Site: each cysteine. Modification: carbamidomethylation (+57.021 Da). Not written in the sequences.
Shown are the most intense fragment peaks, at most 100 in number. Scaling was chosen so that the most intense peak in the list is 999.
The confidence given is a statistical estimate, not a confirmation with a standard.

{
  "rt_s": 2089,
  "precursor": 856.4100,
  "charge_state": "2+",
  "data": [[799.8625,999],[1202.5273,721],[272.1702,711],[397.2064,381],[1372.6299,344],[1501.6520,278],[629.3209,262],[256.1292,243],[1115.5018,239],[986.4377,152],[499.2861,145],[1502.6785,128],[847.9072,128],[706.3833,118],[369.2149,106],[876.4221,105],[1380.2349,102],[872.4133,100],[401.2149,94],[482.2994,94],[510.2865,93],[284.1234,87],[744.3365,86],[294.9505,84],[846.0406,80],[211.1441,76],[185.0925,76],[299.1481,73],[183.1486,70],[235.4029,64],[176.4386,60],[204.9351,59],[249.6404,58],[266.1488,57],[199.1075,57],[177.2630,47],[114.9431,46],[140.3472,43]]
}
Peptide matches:
1. IPEGLSENQDEVEPR | confident, 99%
Calculated monoisotopic mass: 1710.8061 Da
Precursor mass error: -0.4 ppm
Matched intensity: 71%
Source protein: 18S rRNA (guanine-N(7))-methyltransferase (BUD23, O43709)
Location: 212-226
Measured neutral mass: 1710.805 Da
Peak identities: 183.15 is a(2) | 211.14 is b(2) | 272.17 is y(2) | 284.12 is internal PEG | 397.21 is b(4) | 401.21 is y(3) | 510.29 is b(5) | 629.32 is y(5) | 799.86 is y(14) 2+ | 847.91 is p-NH3 2+ | 872.41 is y(7) | 986.44 is y(8) | 1115.50 is y(9) | 1202.53 is y(10) | 1372.63 is y(12) | 1501.65 is y(13)

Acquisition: Sample: Homo sapiens. Dissociation method: HCD.